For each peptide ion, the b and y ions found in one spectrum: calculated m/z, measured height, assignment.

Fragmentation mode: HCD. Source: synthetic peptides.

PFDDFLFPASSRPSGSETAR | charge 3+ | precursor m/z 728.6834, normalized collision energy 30
175.119 8 y1
245.128 21 b2
347.204 4 y3
360.155 25 b3
475.182 29 b4
524.263 3 y10^2
603.297 4 y12^2
622.251 15 b5
651.823 100 y13^2
707.332 8 y7
725.358 89 y14^2
735.335 10 b6
781.900 63 y15^2
804.385 8 y8
855.434 45 y16^2
882.403 3 b7
912.947 30 y17^2
969.947 2 b18^2
970.461 78 y18^2
979.456 6 b8
1043.995 41 y19^2

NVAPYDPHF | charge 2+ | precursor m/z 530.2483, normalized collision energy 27
166.086 10 y1
214.119 87 b2
285.156 40 b3
303.145 10 y2
388.174 27 y6^2
400.198 91 y3
423.693 14 y7^2
515.225 7 y4
660.299 1 b6
678.288 7 y5
757.352 2 b7
775.341 100 y6
846.378 90 y7
894.410 2 b8

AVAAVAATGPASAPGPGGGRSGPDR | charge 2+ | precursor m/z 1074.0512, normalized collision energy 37
171.113 29 b2
175.119 68 y1
242.150 84 b3
313.187 100 b4
387.199 5 y3
412.255 30 b5
444.220 13 y4
483.293 21 b6
531.252 14 y5
554.330 7 b7
555.276 8 y12^2
590.794 6 y13^2
634.311 4 y14^2
655.377 4 b8
718.355 9 y16^2
746.866 9 y17^2
797.390 11 y18^2
832.909 6 y19^2
868.427 6 y20^2
917.961 4 y21^2
953.480 7 y22^2
988.998 5 y23^2
1109.545 7 y12
1492.725 6 y17
1972.984 7 b24

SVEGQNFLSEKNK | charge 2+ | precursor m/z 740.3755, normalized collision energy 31
147.113 15 y1
187.108 87 b2
261.156 40 y2
316.150 21 b3
373.172 8 b4
389.251 32 y3
490.264 2 y8^2
501.230 4 b5
518.293 22 y4
554.293 4 y9^2
582.804 48 y10^2
605.325 72 y5
615.273 8 b6
647.325 100 y11^2
696.859 14 y12^2
718.409 47 y6
762.342 11 b7
865.478 32 y7
875.426 4 b8
979.521 53 y8
1107.579 11 y9
1164.601 66 y10
1293.643 56 y11
1333.638 5 b12

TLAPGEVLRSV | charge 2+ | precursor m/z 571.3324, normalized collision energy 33
118.086 1 y1
205.118 1 y2
215.139 74 b2
286.176 12 b3
361.219 4 y3
380.222 1 y7^2
428.748 100 y8^2
464.267 11 y9^2
474.303 13 y4
569.293 1 b6
573.372 16 y5
702.414 10 y6
759.436 41 y7
856.489 87 y8
927.526 30 y9
937.547 1 b9
1040.610 1 y10